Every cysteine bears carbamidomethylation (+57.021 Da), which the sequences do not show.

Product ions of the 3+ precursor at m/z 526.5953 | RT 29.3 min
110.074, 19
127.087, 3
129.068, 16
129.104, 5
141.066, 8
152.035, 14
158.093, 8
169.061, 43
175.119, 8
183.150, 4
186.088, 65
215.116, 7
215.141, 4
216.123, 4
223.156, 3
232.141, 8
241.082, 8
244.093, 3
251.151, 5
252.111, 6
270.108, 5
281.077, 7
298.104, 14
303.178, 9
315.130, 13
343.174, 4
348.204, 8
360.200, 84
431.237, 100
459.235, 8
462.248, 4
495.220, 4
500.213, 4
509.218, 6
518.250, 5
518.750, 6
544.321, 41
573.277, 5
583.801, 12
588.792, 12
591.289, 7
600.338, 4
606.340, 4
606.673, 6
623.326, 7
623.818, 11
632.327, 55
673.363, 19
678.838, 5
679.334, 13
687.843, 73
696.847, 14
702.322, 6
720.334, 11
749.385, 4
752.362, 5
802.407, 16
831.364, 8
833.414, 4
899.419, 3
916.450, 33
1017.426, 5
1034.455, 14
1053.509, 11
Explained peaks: 175.119 [y1+ +R], 232.141 [y2+ +G], 303.178 [y3+ +A], 360.200 [y4+ +G], 431.237 [y5+ +A], 216.123 [y5++], 544.321 [y6+ +L], 673.363 [y7+ +E], 802.407 [y8+ +E], 916.450 [y9+ +N], 1053.509 [y10+ +H], 583.801 [y11++ +L], 632.327 [y12++ +P], 696.847 [y13++ +E], 186.088 [b2+ +GQ], 315.130 [b3+ +E], 1034.455 [b9+], 215.116 [y2-NH3+], 343.174 [y4-NH3+], 899.419 [y9-NH3+], 518.250 [y10-H2O++], 518.750 [y10-NH3++], 623.326 [y12-H2O++], 623.818 [y12-NH3++], 687.843 [y13-H2O++], 752.362 [y14-NH3++], 169.061 [b2-NH3+], 298.104 [b3-NH3+], 1017.426 [b9-NH3+], 509.218 [b9-NH3++], 158.093 [a2+], 223.156 [int(LH-CO)], 244.093 [int(NE)], 251.151 [int(LH)], 252.111 [int(HN)], 348.204 [int(PLH)], 462.248 [int(PLHN)], 591.289 [int(PLHNE)], 720.334 [int(PLHNEE)], 110.074 [imm(H)]
Putative peptide: GQEPLHNEELAGAGR (confidence 0.99)
Mods: none
Elemental formula: C65H104N22O24
Backbone bonds with an ion: 13 of 14
Measured neutral mass: 1576.764 Da
Residues the ladder does not order: G1-Q2

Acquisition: The sample originates from Homo sapiens. Fragmentation used: HCD.